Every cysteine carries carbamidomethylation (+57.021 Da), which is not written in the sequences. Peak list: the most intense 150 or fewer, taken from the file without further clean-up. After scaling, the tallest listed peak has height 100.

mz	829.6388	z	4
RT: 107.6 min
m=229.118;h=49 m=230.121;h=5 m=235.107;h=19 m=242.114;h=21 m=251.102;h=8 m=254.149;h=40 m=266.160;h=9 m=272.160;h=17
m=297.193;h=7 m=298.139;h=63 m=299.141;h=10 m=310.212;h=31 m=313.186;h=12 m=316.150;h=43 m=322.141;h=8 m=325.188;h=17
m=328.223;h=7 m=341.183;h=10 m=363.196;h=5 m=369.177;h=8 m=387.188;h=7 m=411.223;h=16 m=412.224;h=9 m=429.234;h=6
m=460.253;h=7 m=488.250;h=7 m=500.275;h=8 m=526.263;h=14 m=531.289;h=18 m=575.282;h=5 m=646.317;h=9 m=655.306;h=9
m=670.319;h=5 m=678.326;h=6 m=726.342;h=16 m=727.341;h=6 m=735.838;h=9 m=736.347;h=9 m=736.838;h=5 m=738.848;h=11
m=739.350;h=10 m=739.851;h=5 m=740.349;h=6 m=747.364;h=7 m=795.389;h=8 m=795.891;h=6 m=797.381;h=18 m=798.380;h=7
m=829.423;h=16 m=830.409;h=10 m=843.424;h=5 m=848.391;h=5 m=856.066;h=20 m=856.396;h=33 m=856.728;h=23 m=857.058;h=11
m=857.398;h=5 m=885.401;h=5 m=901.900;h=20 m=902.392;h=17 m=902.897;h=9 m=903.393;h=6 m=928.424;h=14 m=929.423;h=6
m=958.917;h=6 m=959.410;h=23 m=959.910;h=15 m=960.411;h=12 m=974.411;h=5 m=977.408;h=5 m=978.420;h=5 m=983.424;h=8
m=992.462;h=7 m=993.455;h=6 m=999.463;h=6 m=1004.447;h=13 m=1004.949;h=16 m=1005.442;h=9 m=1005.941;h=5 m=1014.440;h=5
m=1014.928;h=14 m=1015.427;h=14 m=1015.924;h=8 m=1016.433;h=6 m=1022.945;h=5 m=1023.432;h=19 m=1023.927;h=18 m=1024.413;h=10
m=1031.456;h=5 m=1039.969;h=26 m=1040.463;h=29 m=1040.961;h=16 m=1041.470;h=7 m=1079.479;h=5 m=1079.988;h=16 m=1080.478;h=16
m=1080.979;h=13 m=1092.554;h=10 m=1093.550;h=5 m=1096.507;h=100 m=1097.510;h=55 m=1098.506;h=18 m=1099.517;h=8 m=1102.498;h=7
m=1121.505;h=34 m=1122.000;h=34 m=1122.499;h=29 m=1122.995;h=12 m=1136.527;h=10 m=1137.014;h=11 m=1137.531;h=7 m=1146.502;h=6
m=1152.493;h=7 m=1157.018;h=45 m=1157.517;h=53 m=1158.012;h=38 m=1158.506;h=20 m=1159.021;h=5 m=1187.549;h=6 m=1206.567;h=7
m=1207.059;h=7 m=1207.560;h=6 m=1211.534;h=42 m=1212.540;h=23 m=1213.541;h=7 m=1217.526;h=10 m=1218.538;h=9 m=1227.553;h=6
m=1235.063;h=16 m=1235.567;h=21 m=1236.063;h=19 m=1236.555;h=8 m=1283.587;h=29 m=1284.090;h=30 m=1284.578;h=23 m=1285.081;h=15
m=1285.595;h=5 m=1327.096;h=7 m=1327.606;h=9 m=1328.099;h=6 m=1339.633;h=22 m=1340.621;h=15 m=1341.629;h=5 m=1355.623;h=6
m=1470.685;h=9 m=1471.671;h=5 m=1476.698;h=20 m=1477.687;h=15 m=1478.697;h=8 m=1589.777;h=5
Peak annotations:
363.196  y3+ +TSR
526.263  y4+ +Y
655.306  y5+ +E
726.342  y6+ +A
797.381  y7+ +A
928.424  y8+ +M
999.463  y9+ +A
1096.507  y10+ +P
1211.534  y11+ +D
1339.633  y12+ +K
670.319  y12++
1476.698  y13+ +H
738.848  y13++
1589.777  y14+ +I
795.389  y14++
1004.447  y17++ +CEE
1039.969  y18++ +A
1121.505  y19++ +Y
1157.018  y20++ +A
1206.567  y21++ +V
1235.063  y22++ +G
1283.587  y23++ +P
856.066  y23+++
1327.096  y24++ +S
229.118  b2+ +DL
316.150  b3+ +S
429.234  b4+ +L
500.275  b5+ +A
1079.479  y10-NH3+
1031.456  y18-NH3++
298.139  b3-H2O+
411.223  b4-H2O+
235.107  internal AY
242.114  internal SPG
251.102  internal YS
254.149  internal PGV
266.160  internal HK
272.160  internal SLA
322.141  internal AYS
325.188  internal PGVA
341.183  internal KDP
488.250  internal PGVAY
230.121  b2+ isotope
299.141  b3-H2O+ isotope
412.224  b4-H2O+ isotope
727.341  y6+ isotope
739.350  y13++ isotope
739.851  y13++ 2nd isotope
740.349  y13++ 3rd isotope
795.891  y14++ isotope
798.380  y7+ isotope
856.396  y23+++ isotope
856.728  y23+++ 2nd isotope
857.058  y23+++ 3rd isotope
929.423  y8+ isotope
1004.949  y17++ isotope
1005.442  y17++ 2nd isotope
1005.941  y17++ 3rd isotope
1040.463  y18++ isotope
1040.961  y18++ 2nd isotope
1041.470  y18++ 3rd isotope
1097.510  y10+ isotope
1098.506  y10+ 2nd isotope
1099.517  y10+ 3rd isotope
1122.000  y19++ isotope
1122.499  y19++ 2nd isotope
1122.995  y19++ 3rd isotope
1157.517  y20++ isotope
1158.012  y20++ 2nd isotope
1158.506  y20++ 3rd isotope
1207.059  y21++ isotope
1207.560  y21++ 2nd isotope
1212.540  y11+ isotope
1213.541  y11+ 2nd isotope
1235.567  y22++ isotope
1236.063  y22++ 2nd isotope
1236.555  y22++ 3rd isotope
1284.090  y23++ isotope
1327.606  y24++ isotope
1328.099  y24++ 2nd isotope
Rank 1: DLSLAYSPGVAYACEEIHKDPAMAAEYTSR
Match confidence: 0.99
Modified residues: only the fixed ones | Chemical formula: C144H219N37O49S2 | Calculated mass: 3314.5224 Da | Mass error: +1.1 ppm | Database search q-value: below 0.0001 | Protein: NADP-dependent fused malic enzyme oxidoreductase phosphotransacetylase (maeB, Q1LQ12) | Position in protein: 50-79 | Taxon: Cupriavidus metallidurans | Precursor neutral mass: 3314.526 Da | Order not shown by the fragments: D1-L2, C14-E16, T28-R30

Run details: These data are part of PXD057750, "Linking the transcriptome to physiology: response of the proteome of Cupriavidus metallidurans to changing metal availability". Species of origin: Cupriavidus metallidurans CH34. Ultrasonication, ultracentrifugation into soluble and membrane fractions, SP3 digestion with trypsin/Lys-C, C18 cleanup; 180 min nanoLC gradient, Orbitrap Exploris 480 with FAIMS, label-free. Sample conditions: medium: Tris-buffered mineral salt medium with sodium gluconate. Digestion: trypsin. MS2 spectra: HCD, acquired on Orbitrap Exploris 480.